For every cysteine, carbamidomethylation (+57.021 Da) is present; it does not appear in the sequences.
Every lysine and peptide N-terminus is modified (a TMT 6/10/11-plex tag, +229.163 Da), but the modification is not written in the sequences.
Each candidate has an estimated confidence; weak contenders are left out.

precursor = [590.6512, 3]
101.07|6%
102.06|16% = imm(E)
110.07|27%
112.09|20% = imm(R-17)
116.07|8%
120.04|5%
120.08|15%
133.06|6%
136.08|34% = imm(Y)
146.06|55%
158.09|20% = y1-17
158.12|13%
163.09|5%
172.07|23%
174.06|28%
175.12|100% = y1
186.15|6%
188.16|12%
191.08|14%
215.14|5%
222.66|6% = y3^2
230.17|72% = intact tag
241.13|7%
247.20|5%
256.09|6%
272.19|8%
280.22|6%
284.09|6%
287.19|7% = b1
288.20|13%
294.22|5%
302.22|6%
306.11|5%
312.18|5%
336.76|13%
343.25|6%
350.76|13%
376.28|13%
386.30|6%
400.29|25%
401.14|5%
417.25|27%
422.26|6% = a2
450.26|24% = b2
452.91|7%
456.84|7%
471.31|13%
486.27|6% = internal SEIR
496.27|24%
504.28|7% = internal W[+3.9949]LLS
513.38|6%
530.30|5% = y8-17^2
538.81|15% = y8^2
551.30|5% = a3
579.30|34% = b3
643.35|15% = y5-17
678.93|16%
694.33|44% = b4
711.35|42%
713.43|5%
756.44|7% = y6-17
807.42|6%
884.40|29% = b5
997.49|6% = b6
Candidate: GYEDW[+3.9949]LLSEIRR (very likely, 90%)
Modified residues: oxidation to kynurenine on W5
Chemical formula: C76[13C]4H125N20[15N]O24
Calculated monoisotopic mass: 1768.9311 Da
Matched intensity: 47%
Backbone bonds with an ion: 8 of 11
Order not fixed by the main ion series: L7-E9, I10-R11

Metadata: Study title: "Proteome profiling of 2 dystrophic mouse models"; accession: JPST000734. Origin (species): Mus musculus. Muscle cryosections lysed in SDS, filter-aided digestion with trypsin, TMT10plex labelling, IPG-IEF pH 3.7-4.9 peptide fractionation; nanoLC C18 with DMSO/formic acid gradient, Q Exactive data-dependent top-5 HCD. The sample: strain: C57BL/6 background; material: tibialis anterior muscle; health: mixed: healthy and Duchenne muscular dystrophy models; time: 16 weeks of age; multiplexed genotypes: wild type, mdx, mdx52 (3 mice each); fraction: IEF fraction 67. Digestion: trypsin. Instrument and fragmentation method: Q Exactive, HCD.